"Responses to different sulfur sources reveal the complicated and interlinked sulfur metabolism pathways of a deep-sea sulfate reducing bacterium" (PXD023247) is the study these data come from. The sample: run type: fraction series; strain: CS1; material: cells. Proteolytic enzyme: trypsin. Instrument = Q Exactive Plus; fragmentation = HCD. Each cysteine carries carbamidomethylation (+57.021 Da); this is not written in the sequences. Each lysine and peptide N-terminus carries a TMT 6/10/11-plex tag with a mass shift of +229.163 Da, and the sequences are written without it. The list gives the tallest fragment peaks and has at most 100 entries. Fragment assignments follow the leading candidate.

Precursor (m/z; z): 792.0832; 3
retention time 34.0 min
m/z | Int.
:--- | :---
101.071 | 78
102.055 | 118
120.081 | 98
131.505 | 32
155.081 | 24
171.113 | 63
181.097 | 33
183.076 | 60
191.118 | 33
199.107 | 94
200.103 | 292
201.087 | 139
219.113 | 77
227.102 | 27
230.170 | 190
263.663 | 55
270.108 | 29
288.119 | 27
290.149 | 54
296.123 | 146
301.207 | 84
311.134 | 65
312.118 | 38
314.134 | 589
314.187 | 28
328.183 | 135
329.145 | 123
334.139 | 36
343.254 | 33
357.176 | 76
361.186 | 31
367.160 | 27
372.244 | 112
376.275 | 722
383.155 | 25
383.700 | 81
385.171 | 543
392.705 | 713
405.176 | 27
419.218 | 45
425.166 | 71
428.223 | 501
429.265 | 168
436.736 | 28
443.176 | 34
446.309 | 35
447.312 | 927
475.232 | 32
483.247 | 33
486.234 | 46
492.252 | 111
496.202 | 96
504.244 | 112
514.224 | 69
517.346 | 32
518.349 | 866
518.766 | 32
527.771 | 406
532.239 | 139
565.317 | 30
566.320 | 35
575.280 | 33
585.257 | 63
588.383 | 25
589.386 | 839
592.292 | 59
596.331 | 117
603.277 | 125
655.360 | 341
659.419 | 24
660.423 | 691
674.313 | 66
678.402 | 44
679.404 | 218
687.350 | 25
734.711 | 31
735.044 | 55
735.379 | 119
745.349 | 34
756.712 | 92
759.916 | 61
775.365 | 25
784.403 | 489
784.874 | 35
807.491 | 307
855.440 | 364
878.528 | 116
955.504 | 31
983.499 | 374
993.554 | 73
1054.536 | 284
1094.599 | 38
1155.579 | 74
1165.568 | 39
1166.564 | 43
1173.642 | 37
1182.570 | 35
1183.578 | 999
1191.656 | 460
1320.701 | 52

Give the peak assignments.
y1 at 376.275; y2 at 447.312; y3 at 518.349; y4 at 589.386; y5 at 660.423; y6 at 807.491; y7 at 878.528; y8 at 993.554; y9 at 1094.599; y10 at 1191.656; y10++ at 596.331; y11 at 1320.701; b1 at 301.207; b2 at 372.244; b3 at 429.265; b5 at 655.360; b6 at 784.403; b7 at 855.440; b8 at 983.499; b9 at 1054.536; b10 at 1183.578; y10-H2O at 1173.642; b10-H2O at 1165.568; a8 at 955.504; a10 at 1155.579; internal GP at 155.081; internal PT-CO at 171.113; internal PT-H2O at 181.097; internal EA-H2O at 183.076; internal AF-CO at 191.118; internal PT at 199.107; internal AQ at 200.103; internal EA at 201.087; internal AF at 219.113; internal PE at 227.102; internal TDA-H2O at 270.108; internal TDA at 288.119; internal AFA at 290.149; internal PTD-H2O at 296.123; internal EAQ-H2O at 311.134; internal PTD at 314.134; internal EAQ at 329.145; internal DAF at 334.139; internal AFAA at 361.186; internal PTDA at 385.171; internal DAFA at 405.176; internal EPTD at 443.176; internal PTDAF at 532.239; internal PTDAFA at 603.277; imm. Q at 101.071; imm. E at 102.055; imm. F at 120.081; whole tag at 230.170; b10-H2O 13C at 1166.564

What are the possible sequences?
AAGPEEAQAEPTDAFAAAAK 99%

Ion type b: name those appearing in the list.
b1, b2, b3, b5, b6, b7, b8, b9 and b10.

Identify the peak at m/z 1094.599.
m/z 1094.599, ion y9, the last 9 residues (TDAFAAAAK), charge 1+.